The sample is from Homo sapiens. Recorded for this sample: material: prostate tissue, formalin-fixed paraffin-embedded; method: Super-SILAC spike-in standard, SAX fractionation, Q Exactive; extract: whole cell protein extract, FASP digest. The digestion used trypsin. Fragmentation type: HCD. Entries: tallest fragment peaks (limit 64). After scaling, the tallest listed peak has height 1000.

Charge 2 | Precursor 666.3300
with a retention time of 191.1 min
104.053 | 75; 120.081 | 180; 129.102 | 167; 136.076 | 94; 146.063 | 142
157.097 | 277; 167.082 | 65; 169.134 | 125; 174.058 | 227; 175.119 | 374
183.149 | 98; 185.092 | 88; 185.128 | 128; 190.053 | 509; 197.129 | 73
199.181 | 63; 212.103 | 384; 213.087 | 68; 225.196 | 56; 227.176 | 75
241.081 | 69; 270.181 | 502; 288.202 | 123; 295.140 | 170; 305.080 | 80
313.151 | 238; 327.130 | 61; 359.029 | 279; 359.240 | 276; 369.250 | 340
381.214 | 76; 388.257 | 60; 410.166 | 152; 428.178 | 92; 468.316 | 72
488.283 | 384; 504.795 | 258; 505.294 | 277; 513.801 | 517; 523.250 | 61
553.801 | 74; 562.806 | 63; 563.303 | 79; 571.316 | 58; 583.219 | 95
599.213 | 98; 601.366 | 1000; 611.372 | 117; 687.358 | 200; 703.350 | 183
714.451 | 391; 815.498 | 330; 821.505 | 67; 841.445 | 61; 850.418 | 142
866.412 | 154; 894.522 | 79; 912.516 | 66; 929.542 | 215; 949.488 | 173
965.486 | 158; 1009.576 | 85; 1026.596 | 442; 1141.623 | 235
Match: [Carbamyl]-M[Oxidation]DPNTIIEALR, probable, 90%
Mass error: -7.2 ppm | Matched intensity: 56% | Cleavages seen: 10 of 10 | Protein's organism: Homo sapiens | Precursor neutral mass: 1330.645 Da
Peak labels: y1 (175.119), y2 (288.202), y3 (359.240), y4 (488.283), y5 (601.366), y6 (714.451), y7 (815.498), y8 (929.542), y9 (1026.596), y9^2+ (513.801), y10 (1141.623), y10^2+ (571.316), y8-NH3 (912.516), y9-NH3 (1009.576), y9-H2O^2+ (504.795), y10-NH3^2+ (562.806), internal DP-CO (185.092), internal AL (185.128), internal II-CO (199.181), internal PN (212.103), internal DP (213.087), internal II (227.176), internal PNT-H2O (295.140), internal PNT (313.151), internal DPN (327.130), internal DPNT (428.178), imm. M (104.053), y9-H2O^2+ M+1 (505.294), y10-NH3^2+ M+1 (563.303)